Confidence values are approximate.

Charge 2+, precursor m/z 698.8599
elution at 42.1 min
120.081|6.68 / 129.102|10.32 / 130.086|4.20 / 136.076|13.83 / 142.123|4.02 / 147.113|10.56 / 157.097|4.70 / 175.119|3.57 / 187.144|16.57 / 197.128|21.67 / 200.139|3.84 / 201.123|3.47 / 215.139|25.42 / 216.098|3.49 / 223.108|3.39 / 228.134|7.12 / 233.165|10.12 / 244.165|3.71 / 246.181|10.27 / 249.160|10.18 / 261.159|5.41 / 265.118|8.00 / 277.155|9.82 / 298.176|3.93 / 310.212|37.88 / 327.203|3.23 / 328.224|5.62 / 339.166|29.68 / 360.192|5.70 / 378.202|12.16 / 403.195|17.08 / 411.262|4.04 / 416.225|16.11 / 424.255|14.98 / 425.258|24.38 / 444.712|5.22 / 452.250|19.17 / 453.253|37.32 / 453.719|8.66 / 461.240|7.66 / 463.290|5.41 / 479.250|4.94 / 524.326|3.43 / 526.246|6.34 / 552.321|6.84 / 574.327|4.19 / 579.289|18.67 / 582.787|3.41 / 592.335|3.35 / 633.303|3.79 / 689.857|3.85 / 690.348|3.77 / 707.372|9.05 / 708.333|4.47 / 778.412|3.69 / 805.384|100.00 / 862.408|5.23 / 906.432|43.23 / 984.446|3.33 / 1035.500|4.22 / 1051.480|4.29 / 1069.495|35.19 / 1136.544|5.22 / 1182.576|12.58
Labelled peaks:
immonium Y 136.076
y1 175.119
a2 187.144
b2-H2O 197.128
b2 215.139
internal LY-CO 249.160
internal YT 265.118
internal LY 277.155
b3-H2O 310.212
b3 328.224
internal TLY-H2O 360.192
internal TLY 378.202
y7++ 403.195
y4 416.225
y8-H2O++ 444.712
y8++ 453.719
internal TLYT 479.250
y9-H2O++ 526.246
b5-H2O 574.327
y5 579.289
y10-H2O++ 582.787
b5 592.335
precursor-H2O++ 689.857
precursor-NH3++ 690.348
y6 708.333
y7 805.384
y8 906.432
y9-H2O 1051.480
y9 1069.495
y10 1182.576
Assignment: LTLYTPEYPSGR, high
Mods: none; Elemental formula: C64H97N15O20; Precursor mass error: +1.3 ppm; Backbone bonds with an ion: 8 of 11; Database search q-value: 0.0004; Species: Psylliodes chrysocephalus

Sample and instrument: Sample: Psylliodes chrysocephalus. The sample: material: whole body, adult females (pool of 4). Protein cleavage by trypsin. Acquisition: HCD on Q Exactive.